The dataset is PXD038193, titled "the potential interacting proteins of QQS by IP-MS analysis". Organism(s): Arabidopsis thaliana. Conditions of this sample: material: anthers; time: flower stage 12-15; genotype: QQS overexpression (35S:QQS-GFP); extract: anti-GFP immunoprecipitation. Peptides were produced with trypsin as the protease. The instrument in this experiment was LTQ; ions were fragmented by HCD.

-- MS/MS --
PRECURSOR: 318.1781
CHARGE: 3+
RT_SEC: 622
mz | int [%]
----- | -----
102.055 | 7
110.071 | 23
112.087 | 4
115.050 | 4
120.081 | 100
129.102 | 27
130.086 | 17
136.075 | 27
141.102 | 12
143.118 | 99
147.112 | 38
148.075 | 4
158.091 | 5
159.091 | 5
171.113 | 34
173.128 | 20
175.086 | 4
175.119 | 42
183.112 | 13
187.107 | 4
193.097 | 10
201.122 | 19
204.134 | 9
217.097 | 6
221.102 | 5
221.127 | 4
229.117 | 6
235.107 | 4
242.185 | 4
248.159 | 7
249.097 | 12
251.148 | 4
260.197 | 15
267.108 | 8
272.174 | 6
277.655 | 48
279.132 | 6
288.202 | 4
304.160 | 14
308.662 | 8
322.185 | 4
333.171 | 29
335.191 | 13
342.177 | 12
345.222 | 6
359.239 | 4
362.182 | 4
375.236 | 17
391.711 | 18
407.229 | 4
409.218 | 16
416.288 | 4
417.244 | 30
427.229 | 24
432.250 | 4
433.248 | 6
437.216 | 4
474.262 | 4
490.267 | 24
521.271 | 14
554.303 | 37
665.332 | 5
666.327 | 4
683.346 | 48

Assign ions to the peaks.
175.119 = y1 +R, 304.160 = y2 +E, 417.244 = y3 +L, 554.303 = y4 +H, 277.655 = y4^2, 683.346 = y5 +E, 342.177 = y5^2, 391.711 = y6^2 +V, 427.229 = y7^2 +A, 171.113 = b2 +VA, 158.091 = y1-NH3, 665.332 = y5-H2O, 333.171 = y5-H2O^2, 143.118 = a2, 242.185 = a3, 201.122 = internal VE-CO, 229.117 = internal VE, 249.097 = internal EH-H2O, 251.148 = internal HL, 267.108 = internal EH, 437.216 = internal AVEH, 102.055 = imm(E), 110.071 = imm(H), 112.087 = imm(R-NH3)

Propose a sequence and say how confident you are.
1. VAVEHLER (0.90)

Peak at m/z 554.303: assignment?
m/z 554.303 is y4: the last 4 residues (HLER), charge 1+.

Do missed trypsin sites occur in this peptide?
No site was missed.